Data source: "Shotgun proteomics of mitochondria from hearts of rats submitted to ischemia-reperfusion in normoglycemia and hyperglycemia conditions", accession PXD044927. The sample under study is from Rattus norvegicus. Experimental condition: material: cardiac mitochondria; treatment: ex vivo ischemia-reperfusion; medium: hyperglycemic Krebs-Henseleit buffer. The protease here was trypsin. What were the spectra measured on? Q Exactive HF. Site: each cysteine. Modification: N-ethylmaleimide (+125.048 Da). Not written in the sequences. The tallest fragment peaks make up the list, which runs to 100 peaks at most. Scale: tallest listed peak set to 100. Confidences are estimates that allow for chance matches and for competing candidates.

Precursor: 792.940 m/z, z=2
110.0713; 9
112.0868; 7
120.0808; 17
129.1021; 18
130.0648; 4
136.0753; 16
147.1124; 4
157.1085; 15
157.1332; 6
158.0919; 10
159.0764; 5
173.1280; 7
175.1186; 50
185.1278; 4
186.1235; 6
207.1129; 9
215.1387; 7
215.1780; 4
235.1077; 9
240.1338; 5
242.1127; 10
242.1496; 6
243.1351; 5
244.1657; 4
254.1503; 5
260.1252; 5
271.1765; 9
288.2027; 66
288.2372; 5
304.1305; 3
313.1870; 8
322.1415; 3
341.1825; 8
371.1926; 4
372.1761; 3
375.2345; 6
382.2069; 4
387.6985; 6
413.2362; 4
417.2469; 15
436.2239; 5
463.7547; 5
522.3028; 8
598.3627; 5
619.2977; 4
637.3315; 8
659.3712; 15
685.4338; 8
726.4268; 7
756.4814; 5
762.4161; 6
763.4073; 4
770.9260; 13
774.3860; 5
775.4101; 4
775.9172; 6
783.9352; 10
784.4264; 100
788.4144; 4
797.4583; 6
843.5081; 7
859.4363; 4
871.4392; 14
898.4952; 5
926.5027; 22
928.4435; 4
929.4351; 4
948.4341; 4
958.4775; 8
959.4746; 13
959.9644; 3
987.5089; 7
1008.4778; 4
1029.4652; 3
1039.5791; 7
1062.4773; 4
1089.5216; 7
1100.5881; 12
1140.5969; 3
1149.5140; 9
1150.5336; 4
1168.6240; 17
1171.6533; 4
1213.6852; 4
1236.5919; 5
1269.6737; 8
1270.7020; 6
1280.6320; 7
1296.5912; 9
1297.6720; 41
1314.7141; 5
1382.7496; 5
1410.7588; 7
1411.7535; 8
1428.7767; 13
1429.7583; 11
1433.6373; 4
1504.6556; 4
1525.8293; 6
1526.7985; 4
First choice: RNTLLQAELEELR
Conf.: 99%
Mods: none | Calculated mass: 1583.8631 Da | Explained intensity: 55% | Bond coverage: 12 of 12 | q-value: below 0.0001 | Observed mass: 1583.865 Da
Fragment ions: 175.1186 y1, 288.2027 y2, 417.2469 y3, 659.3712 y5, 788.4144 y6, 859.4363 y7, 987.5089 y8, 1100.5881 y9, 1213.6852 y10, 1314.7141 y11, 1428.7767 y12, 598.3627 b5, 726.4268 b6, 797.4583 b7, 926.5027 b8, 463.7547 b8^2, 1039.5791 b9, 1168.6240 b10, 1297.6720 b11, 1410.7588 b12, 157.1085 y1-H2O, 158.0919 y1-NH3, 271.1765 y2-NH3, 1411.7535 y12-NH3, 1280.6320 b11-NH3, 1269.6737 a11, 783.9352 precursor-H2O^2, 784.4264 precursor-NH3^2, 215.1387 internal TL, 242.1496 internal LQ, 243.1351 internal EL, 313.1870 internal LQA, 372.1761 internal ELE, 112.0868 R-NH3 immonium